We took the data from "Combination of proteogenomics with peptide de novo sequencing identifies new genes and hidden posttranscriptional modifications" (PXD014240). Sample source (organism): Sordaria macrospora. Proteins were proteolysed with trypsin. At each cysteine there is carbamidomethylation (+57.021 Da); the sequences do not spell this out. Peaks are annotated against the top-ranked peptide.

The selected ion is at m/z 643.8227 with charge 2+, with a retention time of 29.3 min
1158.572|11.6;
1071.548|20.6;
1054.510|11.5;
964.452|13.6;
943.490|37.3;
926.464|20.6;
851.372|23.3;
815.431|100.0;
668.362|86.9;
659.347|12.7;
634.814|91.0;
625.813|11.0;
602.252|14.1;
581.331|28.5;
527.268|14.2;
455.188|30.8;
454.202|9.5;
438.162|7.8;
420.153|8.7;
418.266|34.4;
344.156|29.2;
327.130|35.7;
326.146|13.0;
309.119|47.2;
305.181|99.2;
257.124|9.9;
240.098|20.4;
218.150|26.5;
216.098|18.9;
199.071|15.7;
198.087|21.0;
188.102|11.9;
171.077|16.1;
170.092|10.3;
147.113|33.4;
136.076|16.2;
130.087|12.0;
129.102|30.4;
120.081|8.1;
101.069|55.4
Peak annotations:
- y1, 147.113
- y2, 218.150
- y3, 305.181
- y4, 418.266
- y5, 581.331
- y6, 668.362
- y7, 815.431
- y8, 943.490
- y9, 1071.548
- y10, 1158.572
- b2, 216.098
- b3, 344.156
- y1-H2O, 129.102
- y1-NH3, 130.087
- y8-NH3, 926.464
- y9-NH3, 1054.510
- y9-H2O++, 527.268
- b2-H2O, 198.087
- b2-NH3, 199.071
- b3-H2O, 326.146
- b3-NH3, 327.130
- b4-H2O, 454.202
- b4-NH3, 455.188
- b5-NH3, 602.252
- b7-H2O, 851.372
- b8-H2O, 964.452
- a2, 188.102
- p-H2O++, 634.814
- int QQ, 257.124
- imm. F, 120.081
- imm. Y, 136.076
Proposed peptides:
1. QSQQFSYISAK (prob. 99%)
Elemental formula: C57H87N15O19; Calculated monoisotopic mass: 1285.6303 Da; Precursor error: +0.5 ppm; Bonds covered: 10 of 10; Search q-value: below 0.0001; Source protein: Glutaminase GtaA (SMACR_06286, A0A8S8ZZ04); Location: 132-142